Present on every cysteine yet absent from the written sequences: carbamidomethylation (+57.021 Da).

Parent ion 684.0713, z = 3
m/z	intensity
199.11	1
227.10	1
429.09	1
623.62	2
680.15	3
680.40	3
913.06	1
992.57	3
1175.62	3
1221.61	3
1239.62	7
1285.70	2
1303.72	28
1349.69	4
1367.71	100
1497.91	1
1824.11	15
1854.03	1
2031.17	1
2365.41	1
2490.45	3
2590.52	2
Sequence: PEPTKSAPAPKKGSKKAVTK, uncertain
Matched peaks: 1497.91 is y15+, 1824.11 is y18+, 227.10 is b2+, 199.11 is a2+

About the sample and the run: Species of origin: Homo sapiens. Conditions of this sample: strain: Jurkat; material: cells; health: T-cell acute lymphoblastic leukemia; treatment: lysis with sodium deoxycholate; dose: 0.25% (w/v); extract: HLA class I immunoprecipitation (W6/32); fraction: pooled even fractions. Proteolytic digestion was not part of the sample preparation. The mass spectrometer was Orbitrap Fusion Lumos.